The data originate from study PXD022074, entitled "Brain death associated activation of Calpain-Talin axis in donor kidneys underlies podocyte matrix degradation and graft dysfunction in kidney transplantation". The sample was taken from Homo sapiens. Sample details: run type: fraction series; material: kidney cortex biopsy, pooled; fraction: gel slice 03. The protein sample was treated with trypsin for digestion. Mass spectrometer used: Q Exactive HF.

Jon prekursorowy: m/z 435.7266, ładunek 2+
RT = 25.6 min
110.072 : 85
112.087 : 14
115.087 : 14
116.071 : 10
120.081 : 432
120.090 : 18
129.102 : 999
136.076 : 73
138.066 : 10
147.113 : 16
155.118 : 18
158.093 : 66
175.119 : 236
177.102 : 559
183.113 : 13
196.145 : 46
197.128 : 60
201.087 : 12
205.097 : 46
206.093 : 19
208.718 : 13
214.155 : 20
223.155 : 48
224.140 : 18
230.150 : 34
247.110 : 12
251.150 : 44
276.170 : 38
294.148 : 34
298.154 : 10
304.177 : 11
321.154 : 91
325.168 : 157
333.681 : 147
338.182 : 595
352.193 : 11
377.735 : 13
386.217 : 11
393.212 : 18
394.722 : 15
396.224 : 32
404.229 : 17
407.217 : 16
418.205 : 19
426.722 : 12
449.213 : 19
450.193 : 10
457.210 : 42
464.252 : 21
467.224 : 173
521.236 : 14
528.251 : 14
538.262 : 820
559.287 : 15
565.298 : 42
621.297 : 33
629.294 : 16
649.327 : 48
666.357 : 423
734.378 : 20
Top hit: GFKAEYR 0.99
PTMs: none; Error: -1.0 ppm; Matched intensity: 68%; Species: Homo sapiens; Observed mass: 869.439 Da; Order taken from the database: none
Identified fragments:
| m/z | ion |
|---|---|
| 112.087 | immonium R-NH3 |
| 120.081 | immonium F |
| 136.076 | immonium Y |
| 158.093 | y1-NH3 |
| 175.119 | y1 |
| 177.102 | a2 |
| 201.087 | int. AE |
| 205.097 | b2 |
| 276.170 | int. FK |
| 321.154 | y2-NH3 |
| 325.168 | y5-NH3 2+ |
| 333.681 | y5 2+ |
| 338.182 | y2 |
| 386.217 | b4-H2O |
| 404.229 | b4 |
| 407.217 | y6 2+ |
| 426.722 | prec-H2O 2+ |
| 449.213 | y3-H2O |
| 467.224 | y3 |
| 521.236 | y4-NH3 |
| 538.262 | y4 |
| 649.327 | y5-NH3 |
| 666.357 | y5 |